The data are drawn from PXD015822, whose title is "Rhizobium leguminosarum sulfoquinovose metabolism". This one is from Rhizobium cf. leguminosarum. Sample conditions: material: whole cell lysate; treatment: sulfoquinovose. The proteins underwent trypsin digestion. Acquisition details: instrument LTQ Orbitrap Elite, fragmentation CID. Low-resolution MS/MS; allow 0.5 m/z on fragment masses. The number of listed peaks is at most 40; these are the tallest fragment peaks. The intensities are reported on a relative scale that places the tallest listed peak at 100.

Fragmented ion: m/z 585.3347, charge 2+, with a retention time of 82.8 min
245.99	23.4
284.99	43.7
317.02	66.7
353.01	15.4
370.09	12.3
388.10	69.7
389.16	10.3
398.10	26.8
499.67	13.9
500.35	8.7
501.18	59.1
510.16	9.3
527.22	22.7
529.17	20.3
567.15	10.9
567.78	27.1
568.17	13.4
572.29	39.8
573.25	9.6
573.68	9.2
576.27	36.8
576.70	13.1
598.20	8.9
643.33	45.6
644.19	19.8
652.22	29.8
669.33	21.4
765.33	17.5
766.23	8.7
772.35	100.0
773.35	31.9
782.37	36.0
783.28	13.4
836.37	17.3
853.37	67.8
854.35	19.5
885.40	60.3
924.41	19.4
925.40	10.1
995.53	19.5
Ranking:
- GNLLEAAIAAAR [high]
Mods: none
Calculated mass: 1168.6564 Da
Error: -1.3 ppm
Backbone bonds with an ion: 10 of 11
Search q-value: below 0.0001
Observed mass: 1168.655 Da
Order not fixed by the main ion series: G1-N2
Matched peaks: 245.99: y2 | 284.99: b3 | 317.02: y3 | 370.09: y4-H2O or a4 | 388.10: y4 | 389.16: y4 13C | 398.10: b4 | 499.67: y10(2+) | 501.18: y5 | 510.16: b5-NH3 | 527.22: b5 | 572.29: y6 | 573.25: y6 13C | 576.27: prec-H2O(2+) | 598.20: b6 | 643.33: y7 | 644.19: y7 13C | 652.22: b7-NH3 | 669.33: b7 | 765.33: b8-NH3 | 766.23: b8-NH3 13C | 772.35: y8 | 773.35: y8 13C | 782.37: b8 | 783.28: b8 13C | 836.37: b9-NH3 | 853.37: b9 | 854.35: b9 13C | 885.40: y9 | 924.41: b10 | 925.40: b10 13C | 995.53: b11